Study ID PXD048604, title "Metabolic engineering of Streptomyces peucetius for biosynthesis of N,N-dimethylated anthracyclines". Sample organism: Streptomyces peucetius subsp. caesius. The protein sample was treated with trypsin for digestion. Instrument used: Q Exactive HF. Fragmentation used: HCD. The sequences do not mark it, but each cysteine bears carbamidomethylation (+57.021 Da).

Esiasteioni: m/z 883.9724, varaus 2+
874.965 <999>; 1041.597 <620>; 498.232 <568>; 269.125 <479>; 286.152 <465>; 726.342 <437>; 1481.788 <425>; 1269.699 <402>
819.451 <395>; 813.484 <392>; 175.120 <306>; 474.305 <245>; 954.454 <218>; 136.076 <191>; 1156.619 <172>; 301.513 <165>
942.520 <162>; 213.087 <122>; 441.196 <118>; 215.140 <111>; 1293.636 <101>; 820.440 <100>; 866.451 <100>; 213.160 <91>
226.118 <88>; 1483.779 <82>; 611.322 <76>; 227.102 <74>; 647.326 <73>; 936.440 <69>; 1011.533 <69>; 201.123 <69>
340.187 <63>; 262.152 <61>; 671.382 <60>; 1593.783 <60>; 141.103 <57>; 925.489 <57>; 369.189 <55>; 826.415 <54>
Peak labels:
175.120: y1 +R
262.152: y2 +S
474.305: y4 +VL
813.484: y7 +PLE
942.520: y8 +E
1041.597: y9 +V
1156.619: y10 +D
1269.699: y11 +L
1481.788: y13 +PD
819.451: y14(2+) +R
286.152: b2 +ER
498.232: b4 +PD
611.322: b5 +L
726.342: b6 +D
954.454: b8 +VE
1293.636: b11 +PLE
647.326: b11(2+)
269.125: b2-NH3
936.440: b8-H2O
874.965: precursor-H2O(2+)
201.123: internal-LS
213.087: internal-PD
213.160: internal-VL
227.102: internal-EP
340.187: internal-EPL
369.189: internal-RPD
441.196: internal-PDLD
Proposed peptide: ERPDLDVEPLEVLSR (confident, 99%)
Formula: C76H127N21O27 | Calculated mass: 1765.9210 Da | Mass error: +5.2 ppm | Explained intensity: 86% | Protein: MarR family transcriptional regulator (OGH68_14505, A0ABY6I9B6) | Position in protein: 15-29 | Measured neutral mass: 1765.930 Da